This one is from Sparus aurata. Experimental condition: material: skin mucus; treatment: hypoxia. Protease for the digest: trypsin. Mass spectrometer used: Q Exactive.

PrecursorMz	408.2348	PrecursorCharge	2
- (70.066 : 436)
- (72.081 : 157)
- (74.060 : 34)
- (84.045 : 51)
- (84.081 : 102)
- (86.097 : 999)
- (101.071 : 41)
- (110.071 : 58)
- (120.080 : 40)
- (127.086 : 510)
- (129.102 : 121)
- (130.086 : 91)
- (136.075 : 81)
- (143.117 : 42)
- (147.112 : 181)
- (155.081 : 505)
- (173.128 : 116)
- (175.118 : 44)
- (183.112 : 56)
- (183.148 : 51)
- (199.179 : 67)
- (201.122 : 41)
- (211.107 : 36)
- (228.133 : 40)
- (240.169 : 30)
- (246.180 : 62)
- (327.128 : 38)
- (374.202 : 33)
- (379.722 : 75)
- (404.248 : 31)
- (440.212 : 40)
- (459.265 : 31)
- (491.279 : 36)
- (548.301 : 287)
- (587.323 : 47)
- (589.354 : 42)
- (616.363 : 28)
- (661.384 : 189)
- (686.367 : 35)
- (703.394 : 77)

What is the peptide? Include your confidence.
GPLGSSGIK
Confidence: 99%

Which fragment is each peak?
y1 at 147.112, y4 at 404.248, y5 at 491.279, y6 at 548.301, y7 at 661.384, y8²⁺ at 379.722, b2 at 155.081, y1-H2O at 129.102, y1-NH3 at 130.086, a2 at 127.086, a3 at 240.169, imm. P at 70.066, imm. K-NH3 at 84.081, imm. L/I at 86.097

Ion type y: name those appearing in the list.
y1, y4, y5, y6, y7 and y8.

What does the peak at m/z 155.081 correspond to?
Ion b2 is the peak at m/z 155.081: the first 2 residues (GP), charge 1+.

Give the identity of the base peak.
The m/z 86.097 peak is imm. L/I, meaning the immonium ion of leucine or isoleucine.